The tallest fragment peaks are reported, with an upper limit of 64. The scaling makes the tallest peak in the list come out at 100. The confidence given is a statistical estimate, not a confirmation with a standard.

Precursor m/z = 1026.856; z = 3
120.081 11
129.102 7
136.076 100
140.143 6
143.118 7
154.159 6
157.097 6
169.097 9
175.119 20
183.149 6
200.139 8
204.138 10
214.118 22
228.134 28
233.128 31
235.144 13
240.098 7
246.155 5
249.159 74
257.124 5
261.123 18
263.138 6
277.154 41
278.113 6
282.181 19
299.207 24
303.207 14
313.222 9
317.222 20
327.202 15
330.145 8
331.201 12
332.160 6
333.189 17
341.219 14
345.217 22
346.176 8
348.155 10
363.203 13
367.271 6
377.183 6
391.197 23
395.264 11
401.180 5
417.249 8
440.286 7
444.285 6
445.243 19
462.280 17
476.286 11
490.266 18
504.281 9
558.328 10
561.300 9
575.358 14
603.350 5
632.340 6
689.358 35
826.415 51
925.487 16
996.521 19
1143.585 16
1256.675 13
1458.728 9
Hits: {"IYVGGLPYSATEQQLSDLFAVHGAVESAR": "firm"}
Explained intensity: 64%; Bonds covered: 15 of 28; Protein: Putative RNA-binding protein RbpA (NIDE3327, D8PIC8); Protein positions: 5-33; Measured neutral mass: 3077.546 Da
Peaks accounted for:
- 136.076: Imm-Y
- 249.159: a(2)
- 826.415: y(8)
- 277.154: b(2)
- 689.358: y(7)
- 233.128: int PY-28
- 228.134: int GGL
- 214.118: int VGG
- 175.119: y(1)
- 996.521: y(10)
- 490.266: b(5)
- 261.123: int PY
- 333.189: y(3)
- 1143.585: y(11)
- 925.487: y(9)
- 327.202: int VGGL
- 575.358: a(6)
- 1256.675: y(12)
- 235.144: int YV-28
- 120.081: Imm-F
- 348.155: int PYS
- 561.300: y(5)
- 1458.728: y(14)
- 330.145: int PYS-18
- 129.102: int VG-28
- 157.097: int VG
- 263.138: int YV
- 377.183: int YVGG
- 632.340: y(6)
- 246.155: y(2)
- 257.124: int QQ
- 603.350: b(6)

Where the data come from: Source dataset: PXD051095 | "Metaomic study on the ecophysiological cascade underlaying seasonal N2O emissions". Conditions of this sample: organism: wastewater treatment plant microbial community; extract: total protein, tryptic peptides. Peptides were generated by digestion with trypsin. Data were collected with HCD fragmentation on Q Exactive Plus.